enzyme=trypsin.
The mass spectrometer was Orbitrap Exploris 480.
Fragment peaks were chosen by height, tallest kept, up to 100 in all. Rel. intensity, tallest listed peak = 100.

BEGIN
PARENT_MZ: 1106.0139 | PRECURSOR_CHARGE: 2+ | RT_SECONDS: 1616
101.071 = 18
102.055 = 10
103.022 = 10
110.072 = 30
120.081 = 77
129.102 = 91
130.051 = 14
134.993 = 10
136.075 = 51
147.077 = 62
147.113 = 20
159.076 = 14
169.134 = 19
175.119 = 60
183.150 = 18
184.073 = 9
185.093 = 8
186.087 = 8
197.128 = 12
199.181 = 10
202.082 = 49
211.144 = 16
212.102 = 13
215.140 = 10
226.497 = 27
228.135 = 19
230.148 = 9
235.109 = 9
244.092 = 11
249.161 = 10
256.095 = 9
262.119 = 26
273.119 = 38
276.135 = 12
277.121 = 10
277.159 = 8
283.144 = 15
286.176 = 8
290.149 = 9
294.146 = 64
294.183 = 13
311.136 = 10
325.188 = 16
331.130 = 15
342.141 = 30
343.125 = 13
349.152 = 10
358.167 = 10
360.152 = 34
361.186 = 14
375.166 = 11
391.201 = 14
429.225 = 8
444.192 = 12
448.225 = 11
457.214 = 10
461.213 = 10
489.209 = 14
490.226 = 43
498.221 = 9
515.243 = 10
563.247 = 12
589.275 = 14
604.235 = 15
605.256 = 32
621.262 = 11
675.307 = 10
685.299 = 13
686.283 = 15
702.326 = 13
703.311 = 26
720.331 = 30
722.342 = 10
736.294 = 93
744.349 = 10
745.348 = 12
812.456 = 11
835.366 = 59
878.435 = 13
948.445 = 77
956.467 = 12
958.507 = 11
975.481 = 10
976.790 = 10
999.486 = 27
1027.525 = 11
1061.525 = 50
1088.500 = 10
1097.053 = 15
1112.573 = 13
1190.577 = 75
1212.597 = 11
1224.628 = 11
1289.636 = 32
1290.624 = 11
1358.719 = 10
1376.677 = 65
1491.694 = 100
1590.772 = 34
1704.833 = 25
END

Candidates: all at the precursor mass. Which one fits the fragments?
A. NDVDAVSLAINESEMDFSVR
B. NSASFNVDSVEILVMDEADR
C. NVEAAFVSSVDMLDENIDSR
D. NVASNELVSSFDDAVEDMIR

B, peptide NSASFNVDSVEILVMDEADR. Ion matches (b and y): 2 for A, 20 for B, 1 for C and 2 for D.

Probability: 0.99
Peak identities:
y1 175.119
y2 290.149
y3 361.186
y4 490.226
y5 605.256
y6 736.294
y8 948.445
y9 1061.525
y10 1190.577
y11 1289.636
y13 1491.694
y14 1590.772
y15 1704.833
b2 202.082
b3 273.119
b4 360.152
b6 621.262
b7 720.331
b8 835.366
b13 1376.677
b2-H2O 184.073
b3-NH3 256.095
b4-H2O 342.141
b4-NH3 343.125
b5-H2O 489.209
b6-NH3 604.235
b7-H2O 702.326
b7-NH3 703.311
internal SA 159.076
internal SF 235.109
internal FN 262.119
internal SFN 349.152
E immonium 102.055
F immonium 120.081